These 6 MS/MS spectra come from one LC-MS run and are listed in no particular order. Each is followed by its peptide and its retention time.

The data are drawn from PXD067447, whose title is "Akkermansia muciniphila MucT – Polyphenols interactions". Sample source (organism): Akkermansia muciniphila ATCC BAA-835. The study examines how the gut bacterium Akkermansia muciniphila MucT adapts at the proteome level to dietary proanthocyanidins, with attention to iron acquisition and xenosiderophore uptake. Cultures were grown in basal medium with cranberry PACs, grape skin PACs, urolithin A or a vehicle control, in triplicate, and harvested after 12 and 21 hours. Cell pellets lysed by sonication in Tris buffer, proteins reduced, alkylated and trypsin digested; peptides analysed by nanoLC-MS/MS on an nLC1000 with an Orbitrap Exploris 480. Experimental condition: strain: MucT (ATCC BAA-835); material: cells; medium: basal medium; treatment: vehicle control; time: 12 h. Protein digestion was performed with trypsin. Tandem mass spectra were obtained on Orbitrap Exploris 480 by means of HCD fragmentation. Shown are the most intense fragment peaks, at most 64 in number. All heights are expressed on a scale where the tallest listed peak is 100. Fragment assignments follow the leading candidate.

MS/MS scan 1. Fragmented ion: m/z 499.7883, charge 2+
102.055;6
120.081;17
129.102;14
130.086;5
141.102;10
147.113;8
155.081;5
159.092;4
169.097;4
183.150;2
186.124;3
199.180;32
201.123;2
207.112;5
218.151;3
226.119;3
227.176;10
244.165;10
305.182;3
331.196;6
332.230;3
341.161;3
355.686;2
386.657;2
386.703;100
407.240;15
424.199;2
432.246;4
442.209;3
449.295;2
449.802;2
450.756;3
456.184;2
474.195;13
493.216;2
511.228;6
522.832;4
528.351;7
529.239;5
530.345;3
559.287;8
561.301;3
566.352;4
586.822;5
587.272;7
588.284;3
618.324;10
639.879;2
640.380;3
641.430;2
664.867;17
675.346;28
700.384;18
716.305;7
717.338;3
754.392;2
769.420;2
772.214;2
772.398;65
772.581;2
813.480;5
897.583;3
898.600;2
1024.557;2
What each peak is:
  147.113 y1+
  244.165 y2+
  331.196 y3+
  432.246 y4+
  618.324 y5+
  675.346 y6+
  772.398 y7+
  386.703 y7++
  227.176 b2+
  129.102 y1-H2O+
  130.086 y1-NH3+
  754.392 y7-H2O+
  199.180 a2+
  155.081 int PG
  341.161 int PGW
  442.209 int PGWT
  529.239 int PGWTS
  159.092 imm. W
Peptide call: LLPGWTSPK
Certainty: 0.99
Next best: none
Probably mixed in: RDDSLEFSFGAKLPVGKK (4+), giving y3+ 332.230, b4+ 474.195, y5+ 528.351, y6+ 641.430, y9+ 897.583
RT (min): 27.2

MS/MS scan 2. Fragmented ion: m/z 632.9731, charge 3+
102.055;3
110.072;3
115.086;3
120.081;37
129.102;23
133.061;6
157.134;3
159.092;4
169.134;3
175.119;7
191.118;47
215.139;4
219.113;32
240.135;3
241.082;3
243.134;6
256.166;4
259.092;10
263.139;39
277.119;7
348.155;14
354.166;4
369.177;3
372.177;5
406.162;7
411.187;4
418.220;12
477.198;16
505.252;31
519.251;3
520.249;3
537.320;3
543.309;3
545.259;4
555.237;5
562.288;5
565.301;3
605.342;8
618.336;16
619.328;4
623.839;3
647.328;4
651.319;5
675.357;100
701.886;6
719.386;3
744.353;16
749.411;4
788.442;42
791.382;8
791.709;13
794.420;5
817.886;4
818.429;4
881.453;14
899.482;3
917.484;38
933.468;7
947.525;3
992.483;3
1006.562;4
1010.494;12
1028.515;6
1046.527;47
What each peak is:
  263.139 y2+
  520.249 b4+
  719.386 b6+
  818.429 b7+
  933.468 b8+
  565.301 b10++
  651.319 b12++
  744.353 b14++
  817.886 b15++
  102.055 imm. E
  120.081 imm. F
Peptide call: KFEDKAVDPVGDADFPF
Certainty: 0.99
Next best: none
Probably mixed in: AFEELGLSGWR (2+), giving y1+ 175.119, b2+ 219.113, b3+ 348.155, y3+ 418.220, b4+ 477.198, y4+ 505.252, y5+ 618.336, y6+ 675.357, y7+ 788.442, y8+ 917.484, y9+ 1046.527
RT (min): 35.6

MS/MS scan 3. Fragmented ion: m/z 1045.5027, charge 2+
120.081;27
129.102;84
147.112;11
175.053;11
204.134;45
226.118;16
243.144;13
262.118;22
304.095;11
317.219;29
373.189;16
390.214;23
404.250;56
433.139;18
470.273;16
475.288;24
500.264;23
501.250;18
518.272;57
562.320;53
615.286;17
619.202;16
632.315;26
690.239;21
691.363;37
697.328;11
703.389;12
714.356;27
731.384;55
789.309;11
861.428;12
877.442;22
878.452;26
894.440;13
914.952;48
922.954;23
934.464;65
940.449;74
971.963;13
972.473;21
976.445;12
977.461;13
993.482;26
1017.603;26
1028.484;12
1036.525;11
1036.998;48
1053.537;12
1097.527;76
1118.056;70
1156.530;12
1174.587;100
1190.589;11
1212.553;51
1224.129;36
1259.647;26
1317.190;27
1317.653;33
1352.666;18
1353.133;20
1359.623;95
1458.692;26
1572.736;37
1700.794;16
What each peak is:
  147.112 y1+
  204.134 y2+
  317.219 y3+
  404.250 y4+
  475.288 y5+
  562.320 y6+
  691.363 y7+
  877.442 y8+
  934.464 y9+
  1097.527 y10+
  1212.553 y11+
  1359.623 y12+
  1458.692 y13+
  1572.736 y14+
  1700.794 y15+
  914.952 y16++
  971.963 y17++
  262.118 b2+
  390.214 b3+
  518.272 b4+
  632.315 b5+
  731.384 b6+
  878.452 b7+
  993.482 b8+
  129.102 y1-H2O+
  373.189 b3-NH3+
  500.264 b4-H2O+
  501.250 b4-NH3+
  615.286 b5-NH3+
  714.356 b6-NH3+
  861.428 b7-NH3+
  976.445 b8-NH3+
  703.389 a6+
  1036.998 precursor-NH3++
  243.144 int NK
  470.273 int KQNV
  120.081 imm. F
  972.473 y17++ iso1
Peptide call: FNKQNVFDYGWESASLGK
Certainty: 0.99
Next best: none
Probably mixed in: ACEEADAVLFGSVGGPKWEHLPANEQPER (3+), giving b2+ 175.053, b3+ 304.095, b4+ 433.139, b6+ 619.202, b7+ 690.239, b8+ 789.309, y8+ 940.449, y9+ 1053.537, y10+ 1190.589
RT (min): 32.9

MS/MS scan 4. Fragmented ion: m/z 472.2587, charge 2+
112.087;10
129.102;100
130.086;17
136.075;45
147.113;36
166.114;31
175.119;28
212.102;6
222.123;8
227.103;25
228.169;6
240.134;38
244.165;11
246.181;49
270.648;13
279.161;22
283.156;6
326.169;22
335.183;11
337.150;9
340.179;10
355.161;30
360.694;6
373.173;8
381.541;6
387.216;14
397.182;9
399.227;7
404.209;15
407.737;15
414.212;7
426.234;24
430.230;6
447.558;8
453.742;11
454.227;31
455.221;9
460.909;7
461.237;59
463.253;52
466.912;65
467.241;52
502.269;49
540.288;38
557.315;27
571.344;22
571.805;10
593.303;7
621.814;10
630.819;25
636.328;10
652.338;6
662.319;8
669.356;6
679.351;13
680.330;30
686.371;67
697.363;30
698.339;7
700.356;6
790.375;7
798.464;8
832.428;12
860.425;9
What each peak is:
  147.113 y1+
  246.181 y2+
  571.344 y5+
  686.371 y6+
  407.737 y7++
  373.173 b3+
  698.339 b6+
  129.102 y1-H2O+
  130.086 y1-NH3+
  228.169 y2-H2O+
  399.227 y7-NH3++
  240.134 b2-H2O+
  355.161 b3-H2O+
  454.227 b4-H2O+
  680.330 b6-H2O+
  463.253 precursor-H2O++
  326.169 int VPE
Peptide call: EKDVPEVK
Certainty: 0.99
Next best: none
Probably mixed in: QERPVSYPERR (3+), giving y1+ 175.119, b3+ 414.212, y4+ 557.315, b6+ 697.363, b7+ 860.425
RT (min): 8.5

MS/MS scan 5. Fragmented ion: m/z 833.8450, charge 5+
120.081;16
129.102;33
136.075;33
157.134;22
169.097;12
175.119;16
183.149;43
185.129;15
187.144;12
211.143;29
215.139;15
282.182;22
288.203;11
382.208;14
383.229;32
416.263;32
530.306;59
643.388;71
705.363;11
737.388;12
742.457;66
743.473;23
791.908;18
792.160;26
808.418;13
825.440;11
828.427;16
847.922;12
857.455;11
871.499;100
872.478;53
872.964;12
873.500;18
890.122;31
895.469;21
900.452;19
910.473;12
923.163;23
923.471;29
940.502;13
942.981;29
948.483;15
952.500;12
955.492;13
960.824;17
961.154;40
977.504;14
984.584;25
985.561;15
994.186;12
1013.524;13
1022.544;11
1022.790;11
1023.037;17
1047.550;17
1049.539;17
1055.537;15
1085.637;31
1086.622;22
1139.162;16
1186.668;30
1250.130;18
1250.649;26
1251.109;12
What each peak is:
  175.119 y1+
  288.203 y2+
  416.263 y4+
  530.306 y5+
  643.388 y6+
  742.457 y7+
  871.499 y8+
  984.584 y9+
  1085.637 y10+
  1186.668 y11+
  211.143 b2+
  282.182 b3+
  383.229 b4+
  737.388 b7+
  900.452 b8+
  1013.524 b9+
  1023.037 b18++
  1250.130 b22++
  960.824 b26+++
  1250.649 b34+++
  183.149 a2+
  157.134 int IA-CO
  169.097 int PA
  185.129 int IA
  187.144 int IT-CO
  215.139 int IT
  382.208 int PAVN
  136.075 imm. Y
  961.154 b26+++ iso1
Peptide call: PIATPEQYITMLETAKKEGYAYPAVNVTTIEVINGALR
Certainty: 0.99
Next best: none
RT (min): 50.3

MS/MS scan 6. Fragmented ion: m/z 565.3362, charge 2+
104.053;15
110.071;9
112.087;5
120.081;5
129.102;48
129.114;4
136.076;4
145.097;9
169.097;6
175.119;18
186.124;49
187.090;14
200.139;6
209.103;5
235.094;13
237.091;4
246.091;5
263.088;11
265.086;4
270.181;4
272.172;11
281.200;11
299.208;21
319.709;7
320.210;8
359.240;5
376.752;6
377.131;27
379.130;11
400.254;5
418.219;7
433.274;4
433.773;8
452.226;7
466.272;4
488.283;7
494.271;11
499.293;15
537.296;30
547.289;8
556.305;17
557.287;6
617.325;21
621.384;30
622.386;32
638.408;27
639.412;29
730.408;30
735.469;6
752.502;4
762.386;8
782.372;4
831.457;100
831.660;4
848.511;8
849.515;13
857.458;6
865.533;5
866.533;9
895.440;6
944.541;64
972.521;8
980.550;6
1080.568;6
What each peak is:
  175.119 y1+
  359.240 y3+
  488.283 y4+
  617.325 y5+
  730.408 y6+
  831.457 y7+
  944.541 y8+
  186.124 b2+
  299.208 b3+
  400.254 b4+
  169.097 b2-NH3+
  281.200 b3-H2O+
  112.087 imm. R-NH3
  129.114 imm. R
Peptide call: GKITLEELAR
Certainty: 0.90
Next best: none
RT (min): 23.4